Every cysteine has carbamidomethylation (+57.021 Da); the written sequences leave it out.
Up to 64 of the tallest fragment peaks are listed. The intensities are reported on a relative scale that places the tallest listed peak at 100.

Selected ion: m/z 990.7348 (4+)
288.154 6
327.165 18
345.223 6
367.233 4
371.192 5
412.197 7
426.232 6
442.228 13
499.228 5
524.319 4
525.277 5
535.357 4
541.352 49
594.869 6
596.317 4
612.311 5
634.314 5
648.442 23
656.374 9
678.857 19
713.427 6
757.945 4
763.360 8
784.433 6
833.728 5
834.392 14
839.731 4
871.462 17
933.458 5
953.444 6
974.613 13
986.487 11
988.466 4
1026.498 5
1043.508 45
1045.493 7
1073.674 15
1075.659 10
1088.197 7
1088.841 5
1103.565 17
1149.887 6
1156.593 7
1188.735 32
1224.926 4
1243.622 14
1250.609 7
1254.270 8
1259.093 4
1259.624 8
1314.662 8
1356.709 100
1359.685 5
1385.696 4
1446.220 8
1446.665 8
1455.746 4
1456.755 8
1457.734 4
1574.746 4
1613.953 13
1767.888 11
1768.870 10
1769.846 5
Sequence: SISPQWLASVFGAHSLDCVHPDVAAASIGDSQDPVGLR
Estimated confidence: 90%
Mods: only the fixed ones | Elemental formula: C173H267N49O56S | Monoisotopic mass: 3958.9272 Da | Precursor error: -4.3 ppm | Bonds covered: 18 of 37 | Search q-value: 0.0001 | Protein's organism: Toxoplasma gondii | Order not shown by the fragments: S1-S3, P4-Q5, W6-L7, S9-H20, P21-V23, P34-V35, L37-R38
Interpreted peaks: 345.223 (y3), 541.352 (y5), 656.374 (y6), 784.433 (y7), 871.462 (y8), 986.487 (y9), 1043.508 (y10), 1156.593 (y11), 1243.622 (y12), 1314.662 (y13), 1385.696 (y14), 1456.755 (y15), 1767.888 (y18), 1026.498 (y30^3+), 1574.746 (y31^2+), 1149.887 (y33^3+), 288.154 (b3), 1224.926 (b36^3+), 524.319 (y5-17), 367.233 (internal-PVGL), 412.197 (internal-PQW), 426.232 (internal-ISPQ), 499.228 (internal-SPQW), 525.277 (internal-PQWL), 596.317 (internal-PQWLA)

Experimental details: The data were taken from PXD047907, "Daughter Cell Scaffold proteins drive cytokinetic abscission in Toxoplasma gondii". Source organism: Toxoplasma gondii GT1. Recorded for this sample: material: tachyzoites. Proteolysis was carried out with trypsin. Analysis was carried out on Q Exactive.